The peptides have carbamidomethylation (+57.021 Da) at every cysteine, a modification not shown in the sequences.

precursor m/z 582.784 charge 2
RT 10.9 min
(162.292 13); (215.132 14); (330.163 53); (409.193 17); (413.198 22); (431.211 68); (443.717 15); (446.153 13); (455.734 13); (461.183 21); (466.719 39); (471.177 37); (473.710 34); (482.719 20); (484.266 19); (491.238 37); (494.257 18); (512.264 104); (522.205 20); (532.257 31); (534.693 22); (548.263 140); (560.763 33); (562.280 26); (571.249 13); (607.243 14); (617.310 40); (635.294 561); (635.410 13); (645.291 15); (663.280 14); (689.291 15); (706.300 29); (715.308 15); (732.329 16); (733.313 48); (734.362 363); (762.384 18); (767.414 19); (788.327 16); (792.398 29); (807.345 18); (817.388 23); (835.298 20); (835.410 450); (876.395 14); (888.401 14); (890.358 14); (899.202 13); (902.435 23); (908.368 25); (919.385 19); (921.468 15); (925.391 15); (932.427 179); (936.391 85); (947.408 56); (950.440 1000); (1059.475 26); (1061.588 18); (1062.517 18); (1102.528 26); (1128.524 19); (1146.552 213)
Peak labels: 491.238 (y5) | 548.263 (y6) | 635.294 (y7) | 734.362 (y8) | 835.410 (y9) | 950.440 (y10) | 532.257 (y11²⁺) | 330.163 (b3) | 431.211 (b4) | 617.310 (b6) | 876.395 (b9) | 932.427 (y10-H2O) | 466.719 (y10-H2O²⁺) | 413.198 (b4-H2O) | 512.264 (b5-H2O)
Assignment: TLDTVSGSDAAK (99%)
PTMs: none | Molecular formula: C47H81N13O21 | Intensity explained: 71% | Backbone bonds with an ion: 8 of 11 | Protein: Thioredoxin domain-containing protein (PDIGIT_LOCUS5226, A0A9W4U9N6) | Species: Periconia digitata | Observed mass: 1163.553 Da

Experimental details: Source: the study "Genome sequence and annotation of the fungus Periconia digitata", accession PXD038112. The specimen is from Periconia digitata. The sample: strain: Y3 (CNCM I-4278); material: mycelium. Digestion of the proteins employed trypsin. Note that the instrument was timsTOF Pro.